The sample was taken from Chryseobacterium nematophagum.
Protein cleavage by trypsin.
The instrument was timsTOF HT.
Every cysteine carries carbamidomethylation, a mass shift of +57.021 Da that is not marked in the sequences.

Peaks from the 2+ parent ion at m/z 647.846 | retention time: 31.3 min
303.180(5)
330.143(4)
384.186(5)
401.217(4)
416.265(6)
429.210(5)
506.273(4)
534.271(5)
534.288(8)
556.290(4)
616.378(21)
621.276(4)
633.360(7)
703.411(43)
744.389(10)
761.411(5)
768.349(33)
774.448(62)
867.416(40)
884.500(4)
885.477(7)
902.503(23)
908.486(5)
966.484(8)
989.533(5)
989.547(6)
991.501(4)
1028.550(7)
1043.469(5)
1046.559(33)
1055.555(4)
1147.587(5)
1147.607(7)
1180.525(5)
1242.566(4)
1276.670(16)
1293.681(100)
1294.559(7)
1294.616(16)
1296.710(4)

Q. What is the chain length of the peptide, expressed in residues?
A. 12 residues in total.

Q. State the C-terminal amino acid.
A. It is arginine (R).

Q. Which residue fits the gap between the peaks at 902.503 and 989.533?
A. A residue mass of 87.032, that of serine (S), matches the observed gap of 87.030.

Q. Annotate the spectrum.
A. 303.180 -> y2 +QR, 416.265 -> y3 +I, 616.378 -> y5 +SL, 703.411 -> y6 +S, 774.448 -> y7 +A, 902.503 -> y8 +Q, 989.533 -> y9 +S, 1046.559 -> y10 +G, 1147.607 -> y11 +T, 884.500 -> y8-H2O, 885.477 -> y8-NH3, 1028.550 -> y10-H2O

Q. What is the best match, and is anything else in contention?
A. FTGSQASSLIQR
Match probability: 99%

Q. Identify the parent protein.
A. Cell surface protein SprA (sprA, A0A3M7TB84), residues 1091 to 1102.

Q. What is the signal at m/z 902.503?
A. The peak at m/z 902.503 is y8: the last 8 residues (QASSLIQR), charge 1+.

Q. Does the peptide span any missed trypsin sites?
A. No site was missed.